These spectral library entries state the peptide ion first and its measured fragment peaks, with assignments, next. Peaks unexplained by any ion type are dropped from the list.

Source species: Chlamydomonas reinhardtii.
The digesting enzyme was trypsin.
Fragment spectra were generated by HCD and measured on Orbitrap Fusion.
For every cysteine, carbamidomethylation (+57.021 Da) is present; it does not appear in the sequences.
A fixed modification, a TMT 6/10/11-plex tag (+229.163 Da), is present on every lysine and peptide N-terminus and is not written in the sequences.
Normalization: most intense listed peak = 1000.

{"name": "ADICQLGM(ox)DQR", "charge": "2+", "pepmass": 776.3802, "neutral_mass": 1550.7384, "moz": [744.379, 303.178, 1185.579, 416.234, 817.412, 175.119, 230.171, 930.493, 1187.552, 689.348, 1249.572, 529.322, 987.508, 767.379, 301.207, 1136.519, 286.151, 902.497, 789.412, 1070.550, 273.212, 767.861, 1023.443, 418.207], "rel": [1000, 263, 165, 91, 68, 68, 56, 46, 32, 31, 31, 30, 29, 26, 23, 20, 18, 16, 16, 14, 13, 12, 12, 11], "annotation": ["parent-64^2", "y2", "b9-64", "b2", "b5", "y1", "whole tag", "b6", "y10-64", "b4", "b9", "b3", "b7", "parent-18^2", "b1", "y9", "y2-17", "a6", "a5", "b8-64", "a1", "parent-17^2", "y8", "y3"]}
Reliability: 99%

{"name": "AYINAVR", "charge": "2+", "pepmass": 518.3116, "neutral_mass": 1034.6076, "moz": [762.436, 175.119, 691.400, 861.500, 735.419, 577.356, 464.271, 230.171, 301.207, 734.441, 257.162, 158.093, 509.304, 572.352, 509.799, 273.212, 833.513, 459.269, 442.241, 549.363, 328.199, 663.408, 436.277, 345.225, 391.200, 274.186, 112.087, 744.421, 285.154, 844.478, 186.087], "rel": [1000, 776, 680, 374, 324, 307, 295, 292, 190, 132, 128, 118, 102, 100, 91, 80, 79, 73, 63, 47, 44, 40, 35, 33, 31, 31, 30, 22, 22, 20, 19], "annotation": ["b5", "y1", "b4", "b6", "y6", "b3", "b2", "whole tag", "b1", "a5", "y2-17", "y1-17", "parent-18^2", "y5", "parent-17^2", "a1", "a6", "y4", "y4-17", "a3", "y3-17", "a4", "a2", "y3", "internal YIN", "y2", "Imm-R-17", "b5-18", "internal NAV", "b6-17", "internal NA"]}
Reliability: 99%

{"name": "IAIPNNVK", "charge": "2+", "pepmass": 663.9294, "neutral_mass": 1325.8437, "moz": [800.484, 527.376, 414.291, 230.170, 984.604, 376.276, 343.254, 913.569, 315.259, 499.380, 655.420, 951.589, 703.432, 783.460, 589.388, 475.343, 852.519, 654.924, 386.299, 400.745, 326.147, 738.472, 425.214], "rel": [1000, 538, 423, 221, 221, 169, 156, 113, 93, 87, 84, 49, 49, 43, 42, 39, 35, 28, 26, 23, 22, 17, 13], "annotation": ["y5", "b3", "b2", "whole tag", "y7", "y1", "b1", "y6", "a1", "a3", "parent-17^2", "b7", "y4", "y5-17", "y3", "y2", "b6", "parent-18^2", "a2", "y5^2", "internal PNN", "b5", "internal PNNV"]}
Reliability: 99%